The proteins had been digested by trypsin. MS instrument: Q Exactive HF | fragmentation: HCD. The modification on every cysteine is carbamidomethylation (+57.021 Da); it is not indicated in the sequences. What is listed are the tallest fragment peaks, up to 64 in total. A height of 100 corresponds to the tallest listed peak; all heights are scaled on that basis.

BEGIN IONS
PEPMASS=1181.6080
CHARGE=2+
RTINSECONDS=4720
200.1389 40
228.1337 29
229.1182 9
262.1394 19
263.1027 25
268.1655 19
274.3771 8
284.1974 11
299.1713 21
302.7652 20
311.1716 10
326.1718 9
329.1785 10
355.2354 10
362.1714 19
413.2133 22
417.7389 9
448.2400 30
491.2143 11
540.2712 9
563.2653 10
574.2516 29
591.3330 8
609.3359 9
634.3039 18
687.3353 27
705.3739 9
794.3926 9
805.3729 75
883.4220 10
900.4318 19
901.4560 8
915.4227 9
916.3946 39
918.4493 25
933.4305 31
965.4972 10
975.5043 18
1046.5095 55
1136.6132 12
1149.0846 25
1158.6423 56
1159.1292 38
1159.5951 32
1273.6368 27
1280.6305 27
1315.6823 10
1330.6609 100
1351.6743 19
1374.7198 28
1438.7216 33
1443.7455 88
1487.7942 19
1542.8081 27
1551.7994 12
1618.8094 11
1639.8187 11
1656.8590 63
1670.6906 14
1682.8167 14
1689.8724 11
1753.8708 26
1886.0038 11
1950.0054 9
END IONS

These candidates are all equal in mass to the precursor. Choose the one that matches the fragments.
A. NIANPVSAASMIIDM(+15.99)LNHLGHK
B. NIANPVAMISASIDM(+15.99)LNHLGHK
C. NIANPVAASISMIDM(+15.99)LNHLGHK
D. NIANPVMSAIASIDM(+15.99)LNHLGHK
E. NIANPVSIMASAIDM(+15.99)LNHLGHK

Option B. Matched fragment ions of the b and y series: 10 for A, 15 for B, 11 for C, 12 for D and 11 for E.

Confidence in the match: almost certain
Fragment assignments: a2 (200.1389) | y13 (1438.7216) | b2 (228.1337) | y11 (1280.6305) | y16 (1753.8708) | y17-17^2 (918.4493) | b4 (413.2133) | b3 (299.1713) | y12 (1351.6743) | y14-64 (1487.7942) | internal-PVA (268.1655) | y18^2 (975.5043) | y15 (1682.8167) | y14 (1551.7994) | y18-64 (1886.0038) | b16-18 (1639.8187) | y16-64 (1689.8724) | internal-NPV (311.1716) | y8 (965.4972) | y6 (705.3739) | y18 (1950.0054) | b6 (609.3359) | b8-17 (794.3926) | y5 (591.3330)
Apparently also in the isolation window: FDVETINVLGNIIQGNADSVDK (2+, m/z 1181.10): y2 (262.1394) | b2 (263.1027) | b3 (362.1714) | y4 (448.2400) | b4 (491.2143) | y5 (563.2653) | y6 (634.3039) | y8 (805.3729) | y9 (933.4305) | y10 (1046.5095) | y11 (1159.5951) | y12 (1273.6368) | b12 (1315.6823) | y13 (1330.6609) | y14 (1443.7455) | y15 (1542.8081) | y16 (1656.8590)